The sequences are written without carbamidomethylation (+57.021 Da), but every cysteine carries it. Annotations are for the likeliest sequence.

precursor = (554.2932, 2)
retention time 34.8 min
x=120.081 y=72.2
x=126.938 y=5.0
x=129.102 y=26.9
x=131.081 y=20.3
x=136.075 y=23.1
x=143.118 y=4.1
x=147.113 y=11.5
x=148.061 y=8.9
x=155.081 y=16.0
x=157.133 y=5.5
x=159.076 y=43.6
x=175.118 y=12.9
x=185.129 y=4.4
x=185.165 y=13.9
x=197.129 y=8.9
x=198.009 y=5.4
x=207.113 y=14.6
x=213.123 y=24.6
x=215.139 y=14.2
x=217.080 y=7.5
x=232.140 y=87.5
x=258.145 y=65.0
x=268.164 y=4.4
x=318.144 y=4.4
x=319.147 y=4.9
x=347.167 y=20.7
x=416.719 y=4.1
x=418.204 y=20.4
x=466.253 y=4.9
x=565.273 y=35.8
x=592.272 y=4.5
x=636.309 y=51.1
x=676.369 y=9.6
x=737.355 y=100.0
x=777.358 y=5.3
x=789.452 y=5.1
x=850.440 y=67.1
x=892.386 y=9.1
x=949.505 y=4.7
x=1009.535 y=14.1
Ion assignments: 175.118 = y1 +R; 232.140 = y2 +G; 347.167 = y3 +N(deam); 418.204 = y4 +A; 565.273 = y5 +F; 636.309 = y6 +A; 737.355 = y7 +T; 850.440 = y8 +L; 949.505 = y9 +V; 159.076 = b2 +SA; 258.145 = b3 +V; 416.719 = y8-H2O²⁺; 466.253 = y9-H2O²⁺; 131.081 = a2; 197.129 = int. LT-H2O; 215.139 = int. LT; 120.081 = Imm-F
Candidate: SAVLTAFAN(deam)GR (confident, 99%)
Formula: C48H78N14O16
Theoretical neutral mass: 1106.5720 Da
Error: -0.2 ppm
Cleavages seen: 9 of 10
Source protein: Actin-like protein 6A (ACTL6A, A0A2B4S9B7)
Location: 156-166
Measured neutral mass: 1106.572 Da

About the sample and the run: The digestion used trypsin. Fragmentation by HCD.